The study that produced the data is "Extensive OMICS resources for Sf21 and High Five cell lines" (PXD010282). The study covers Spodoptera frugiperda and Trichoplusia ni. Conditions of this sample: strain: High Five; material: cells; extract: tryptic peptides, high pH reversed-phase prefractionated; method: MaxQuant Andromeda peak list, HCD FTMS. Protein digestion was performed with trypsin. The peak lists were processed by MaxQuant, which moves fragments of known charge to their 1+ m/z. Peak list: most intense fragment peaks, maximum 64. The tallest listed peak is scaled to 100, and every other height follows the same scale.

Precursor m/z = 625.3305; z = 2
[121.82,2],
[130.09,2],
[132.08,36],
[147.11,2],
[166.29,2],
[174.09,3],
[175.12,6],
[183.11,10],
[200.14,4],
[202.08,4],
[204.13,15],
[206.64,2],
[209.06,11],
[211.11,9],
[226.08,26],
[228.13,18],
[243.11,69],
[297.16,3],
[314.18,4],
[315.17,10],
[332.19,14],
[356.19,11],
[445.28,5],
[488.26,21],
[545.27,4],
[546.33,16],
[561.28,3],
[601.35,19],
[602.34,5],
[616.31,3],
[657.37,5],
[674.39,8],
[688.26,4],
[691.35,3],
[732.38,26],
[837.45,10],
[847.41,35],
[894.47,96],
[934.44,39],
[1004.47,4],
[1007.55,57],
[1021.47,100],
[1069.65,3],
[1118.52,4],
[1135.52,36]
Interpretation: NQIGYQTLQGK
Chance of being right: 99%
Molecular formula: C54H88N16O18
Calculated monoisotopic mass: 1248.6463 Da
Precursor error: +0.2 ppm
Intensity explained: 46%
Backbone bonds with an ion: 9 of 10
Species: Trichoplusia ni
Precursor neutral mass: 1248.646 Da
Residues whose order the peaks leave open: N1-Q2
Ions assigned: y1 at 147.11, y2 at 204.13, y3 at 332.19, y4 at 445.28, y5 at 546.33, y6 at 674.39, y7 at 837.45, y8 at 894.47, y9 at 1007.55, b2 at 243.11, b3 at 356.19, y1-NH3 at 130.09, y3-H2O at 314.18, y3-NH3 at 315.17, y6-NH3 at 657.37, b2-NH3 at 226.08